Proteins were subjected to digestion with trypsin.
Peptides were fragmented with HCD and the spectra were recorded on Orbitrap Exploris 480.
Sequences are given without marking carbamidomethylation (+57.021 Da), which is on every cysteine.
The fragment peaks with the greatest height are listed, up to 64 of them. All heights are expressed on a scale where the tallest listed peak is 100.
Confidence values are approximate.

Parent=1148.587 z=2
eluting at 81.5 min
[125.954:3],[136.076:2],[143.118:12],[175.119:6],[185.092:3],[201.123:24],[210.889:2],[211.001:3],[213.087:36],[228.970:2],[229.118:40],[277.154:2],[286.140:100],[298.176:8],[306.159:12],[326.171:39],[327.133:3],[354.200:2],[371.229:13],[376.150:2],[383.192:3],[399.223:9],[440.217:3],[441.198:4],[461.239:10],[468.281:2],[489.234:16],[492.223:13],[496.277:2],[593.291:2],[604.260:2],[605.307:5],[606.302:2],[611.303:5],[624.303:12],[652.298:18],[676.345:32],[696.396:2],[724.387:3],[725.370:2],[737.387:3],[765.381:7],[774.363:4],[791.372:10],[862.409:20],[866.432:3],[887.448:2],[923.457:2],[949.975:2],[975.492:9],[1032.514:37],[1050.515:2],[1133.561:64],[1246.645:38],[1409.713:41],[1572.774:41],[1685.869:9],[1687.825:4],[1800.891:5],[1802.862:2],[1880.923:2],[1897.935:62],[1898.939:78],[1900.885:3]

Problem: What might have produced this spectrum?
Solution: DLGIPDIYYITGLADALGEMR
Match probability: 90%

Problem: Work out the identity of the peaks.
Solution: y1 (175.119), y2 (306.159), y4 (492.223), y5 (605.307), y6 (676.345), y7 (791.372), y8 (862.409), y9 (975.492), y10 (1032.514), y11 (1133.561), y12 (1246.645), y13 (1409.713), y14 (1572.774), y15 (1685.869), y16 (1800.891), y17 (1897.935), b2 (229.118), b3 (286.140), b4 (399.223), b5 (496.277), b6 (611.303), b7 (724.387), b8 (887.448), b9 (1050.515), y17-NH3 (1880.923), b6-H2O (593.291), a2 (201.123), a4 (371.229), a5 (468.281), a7 (696.396), internal-PD-CO (185.092), internal-PD (213.087), internal-IY (277.154), internal-IPD (326.171), internal-YY (327.133), internal-GIPD (383.192), internal-IYY (440.217), internal-PDIY (489.234), internal-PDIYY (652.298), internal-PDIYYI (765.381), imm(Y) (136.076), y17+i (1898.939)

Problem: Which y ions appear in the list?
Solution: y1, y2, y4, y5, y6, y7, y8, y9, y10, y11, y12, y13, y14, y15, y16 and y17.

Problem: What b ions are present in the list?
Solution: b2, b3, b4, b5, b6, b7, b8 and b9.